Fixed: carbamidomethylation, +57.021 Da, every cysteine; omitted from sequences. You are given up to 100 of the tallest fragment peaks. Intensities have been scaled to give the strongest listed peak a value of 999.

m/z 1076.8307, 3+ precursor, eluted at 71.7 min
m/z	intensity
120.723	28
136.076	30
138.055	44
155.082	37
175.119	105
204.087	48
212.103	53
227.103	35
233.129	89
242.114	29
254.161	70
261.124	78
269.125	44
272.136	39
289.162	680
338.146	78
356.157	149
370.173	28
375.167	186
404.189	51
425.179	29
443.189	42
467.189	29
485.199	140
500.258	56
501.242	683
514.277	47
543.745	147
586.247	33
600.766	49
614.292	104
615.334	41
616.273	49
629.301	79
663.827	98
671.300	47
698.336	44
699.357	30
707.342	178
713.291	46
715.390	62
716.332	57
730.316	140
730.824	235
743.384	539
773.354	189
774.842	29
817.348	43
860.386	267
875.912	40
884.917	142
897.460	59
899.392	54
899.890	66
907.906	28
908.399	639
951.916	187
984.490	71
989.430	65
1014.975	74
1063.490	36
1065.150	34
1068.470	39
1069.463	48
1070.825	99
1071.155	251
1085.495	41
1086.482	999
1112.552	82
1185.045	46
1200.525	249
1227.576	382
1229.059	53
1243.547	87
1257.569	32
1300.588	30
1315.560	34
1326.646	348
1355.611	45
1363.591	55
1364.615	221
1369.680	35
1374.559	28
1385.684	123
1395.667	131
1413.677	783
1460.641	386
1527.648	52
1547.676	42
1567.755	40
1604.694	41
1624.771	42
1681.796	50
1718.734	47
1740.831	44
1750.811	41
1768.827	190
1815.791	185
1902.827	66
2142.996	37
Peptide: RPPYTQPGSQDVSPGGGSPYNPESGSQPN(deam)NR, probability 99%
Elemental formula: C135H202N42O51 | Calculated monoisotopic mass: 3227.4504 Da | Precursor mass error: +6.1 ppm | Share of listed intensity explained: 91% | Cleavages seen: 26 of 30 | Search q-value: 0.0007 | Precursor neutral mass: 3227.470 Da | Stretches of unproven order: R1-P2, P3-Y4, T5-Q6, P7-G8
Fragment matches:
Imm-Y: 136.08
internal-PG: 155.08
y1: 175.12
internal-NP: 212.10
internal-PE: 227.10
internal-PY-28: 233.13
internal-PGS: 242.11
b2: 254.16
internal-PY: 261.12
internal-PGGG: 269.13
y2-17: 272.14
y2: 289.16
internal-PGGGS: 356.16
internal-QPGS: 370.17
internal-PYN: 375.17
y3: 404.19
internal-PGSQD: 485.20
y4: 501.24
b4: 514.28
y10(2+): 543.75
internal-PESGSQ: 586.25
y11(2+): 600.77
b11(2+): 614.29
y5: 629.30
b12(2+): 663.83
b13-18(2+): 698.34
b13(2+): 707.34
a6: 715.39
y6: 716.33
y13(2+): 730.82
b6: 743.38
y7: 773.35
y8: 860.39
b18-18(2+): 875.91
b18(2+): 884.92
b8: 897.46
y18-18(2+): 899.39
y18-17(2+): 899.89
y18(2+): 908.40
y19(2+): 951.92
b9: 984.49
y9: 989.43
b20(2+): 1014.98
b21-17(2+): 1063.49
y10-18: 1068.47
y10-17: 1069.46
prec-18(3+): 1070.83
prec-17(3+): 1071.16
y10: 1086.48
b10: 1112.55
b23(2+): 1185.05
y11: 1200.53
b11: 1227.58
y25(2+): 1243.55
b26(2+): 1300.59
b12: 1326.65
b27-18(2+): 1355.61
y12: 1363.59
b27(2+): 1364.62
a13: 1385.68
b13-18: 1395.67
b13: 1413.68
y13: 1460.64
y14: 1547.68
b15: 1567.76
y15: 1604.69
b16: 1624.77
b17: 1681.80
y17: 1718.73
a18: 1740.83
b18-18: 1750.81
b18: 1768.83
y18: 1815.79
y19: 1902.83
b21: 2143.00

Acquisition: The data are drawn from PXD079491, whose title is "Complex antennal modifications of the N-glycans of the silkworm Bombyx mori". Source organism: Bombyx mori. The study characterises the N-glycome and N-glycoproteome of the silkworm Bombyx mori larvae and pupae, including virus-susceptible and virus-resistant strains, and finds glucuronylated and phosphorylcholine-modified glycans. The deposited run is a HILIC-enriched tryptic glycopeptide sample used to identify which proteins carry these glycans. Experimental condition: extract: HILIC glycopeptide enrichment, trypsin in-solution digest. enzyme=trypsin. Spectra were acquired by HCD fragmentation; the instrument was Q Exactive HF.